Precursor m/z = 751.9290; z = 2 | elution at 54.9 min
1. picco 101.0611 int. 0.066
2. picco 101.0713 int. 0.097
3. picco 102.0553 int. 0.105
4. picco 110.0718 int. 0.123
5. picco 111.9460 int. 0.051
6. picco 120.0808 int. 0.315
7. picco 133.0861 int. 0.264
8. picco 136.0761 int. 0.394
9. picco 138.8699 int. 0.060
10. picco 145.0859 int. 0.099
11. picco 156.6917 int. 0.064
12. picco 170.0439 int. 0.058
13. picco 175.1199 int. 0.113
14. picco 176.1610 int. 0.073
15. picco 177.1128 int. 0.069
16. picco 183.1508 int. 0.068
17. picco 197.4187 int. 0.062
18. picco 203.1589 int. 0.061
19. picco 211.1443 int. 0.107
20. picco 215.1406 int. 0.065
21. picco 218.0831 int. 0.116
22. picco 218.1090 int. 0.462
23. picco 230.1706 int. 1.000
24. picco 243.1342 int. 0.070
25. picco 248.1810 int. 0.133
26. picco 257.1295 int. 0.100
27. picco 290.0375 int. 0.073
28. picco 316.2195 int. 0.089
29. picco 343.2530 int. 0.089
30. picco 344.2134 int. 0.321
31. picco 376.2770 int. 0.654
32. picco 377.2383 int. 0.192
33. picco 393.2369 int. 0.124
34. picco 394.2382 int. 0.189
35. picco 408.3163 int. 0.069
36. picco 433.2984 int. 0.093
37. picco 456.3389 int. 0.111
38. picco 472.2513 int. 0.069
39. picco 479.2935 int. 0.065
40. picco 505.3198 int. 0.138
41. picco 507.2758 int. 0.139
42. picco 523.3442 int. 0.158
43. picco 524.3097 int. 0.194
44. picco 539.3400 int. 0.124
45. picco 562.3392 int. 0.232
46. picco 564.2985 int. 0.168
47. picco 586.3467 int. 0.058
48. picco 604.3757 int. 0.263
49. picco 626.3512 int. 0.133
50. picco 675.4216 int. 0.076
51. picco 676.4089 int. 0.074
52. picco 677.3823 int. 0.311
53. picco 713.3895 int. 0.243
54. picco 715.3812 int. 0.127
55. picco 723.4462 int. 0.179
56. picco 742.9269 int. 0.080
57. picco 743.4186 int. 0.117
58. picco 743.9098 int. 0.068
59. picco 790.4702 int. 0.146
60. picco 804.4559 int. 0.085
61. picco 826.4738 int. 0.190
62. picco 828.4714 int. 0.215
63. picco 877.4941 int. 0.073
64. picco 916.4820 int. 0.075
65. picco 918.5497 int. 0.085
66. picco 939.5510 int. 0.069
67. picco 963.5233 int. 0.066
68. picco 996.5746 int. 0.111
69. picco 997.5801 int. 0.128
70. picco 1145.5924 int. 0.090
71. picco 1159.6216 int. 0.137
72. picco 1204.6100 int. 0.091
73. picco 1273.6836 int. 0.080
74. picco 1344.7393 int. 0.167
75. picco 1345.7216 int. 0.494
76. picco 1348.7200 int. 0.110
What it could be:
1) [TMT6plex]-NYGLLSCFK[TMT6plex], probability 99%
Mods: a TMT 6/10/11-plex tag on the N-terminus and a TMT 6/10/11-plex tag on K9
Chemical formula: C64[13C]8H113N13[15N]2O17S
Theoretical neutral mass: 1501.8369 Da
Error: +4.4 ppm
Explained intensity: 43%
Backbone bonds with an ion: 8 of 8
Source protein: Somatotropin (Gh1, P01244)
Organism: Rattus norvegicus
Precursor neutral mass: 1501.843 Da
Labelled peaks:
y1 376.2770
y2 523.3442
y3 626.3512
y4 713.3895
y5 826.4738
y6 939.5510
y7 996.5746
y8 1159.6216
b1 344.2134
b2 507.2758
b3 564.2985
b4 677.3823
b5 790.4702
b6 877.4941
a1 316.2195
p-H2O²⁺ 742.9269
p-NH3²⁺ 743.4186
imm(F) 120.0808
imm(Y) 136.0761
intact tag 230.1706
y7+i 997.5801

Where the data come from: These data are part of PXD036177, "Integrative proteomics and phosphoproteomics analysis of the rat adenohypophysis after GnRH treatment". organism=Rattus norvegicus. Proteins were cut into peptides with trypsin. Data were collected with HCD fragmentation on Q Exactive HF.